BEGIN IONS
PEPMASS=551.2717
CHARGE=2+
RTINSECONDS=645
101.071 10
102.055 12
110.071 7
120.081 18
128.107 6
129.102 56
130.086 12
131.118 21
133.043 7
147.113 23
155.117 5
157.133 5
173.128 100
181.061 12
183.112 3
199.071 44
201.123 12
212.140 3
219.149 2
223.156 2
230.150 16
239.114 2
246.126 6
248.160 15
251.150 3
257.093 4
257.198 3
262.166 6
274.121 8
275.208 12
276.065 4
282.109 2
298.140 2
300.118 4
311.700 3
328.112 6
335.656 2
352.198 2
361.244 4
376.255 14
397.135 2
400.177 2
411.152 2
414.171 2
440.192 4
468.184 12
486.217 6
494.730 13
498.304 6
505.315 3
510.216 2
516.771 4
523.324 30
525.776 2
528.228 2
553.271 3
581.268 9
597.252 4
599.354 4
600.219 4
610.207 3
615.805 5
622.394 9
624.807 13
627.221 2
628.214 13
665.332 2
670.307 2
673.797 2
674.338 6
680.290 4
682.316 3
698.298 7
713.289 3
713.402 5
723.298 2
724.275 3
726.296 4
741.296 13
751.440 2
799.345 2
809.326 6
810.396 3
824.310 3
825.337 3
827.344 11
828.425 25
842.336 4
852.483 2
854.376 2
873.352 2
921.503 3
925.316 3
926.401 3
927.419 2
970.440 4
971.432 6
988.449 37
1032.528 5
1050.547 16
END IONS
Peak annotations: {"147.113": "y1+ +K", "248.160": "y2+ +T", "361.244": "y3+ +I", "498.304": "y4+ +H", "599.354": "y5+ +T", "713.402": "y6+ +N", "828.425": "y7+ +D", "988.449": "y8+ +C(+57.02)", "494.730": "y8++", "274.121": "b2+ +IC(+57.02)", "741.296": "b6+", "854.376": "b7+ +I", "129.102": "y1-H2O+", "130.086": "y1-NH3+", "230.150": "y2-H2O+", "970.440": "y8-H2O+", "971.432": "y8-NH3+", "486.217": "y8-NH3++", "724.275": "b6-NH3+", "246.126": "a2+", "352.198": "internal-THI", "468.184": "internal-DNTH", "110.071": "imm H", "133.043": "imm C(cam)"}
ID: IC(+57.02)DNTHITK - 99%
PTMs: carbamidomethylation on C2 | Monoisotopic mass: 1100.5284 Da | Precursor error: +0.4 ppm | Intensity explained: 35% | Peptide ends: one end was not made by the enzyme

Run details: The digestion used trypsin. Spectrometer: Orbitrap Exploris 480.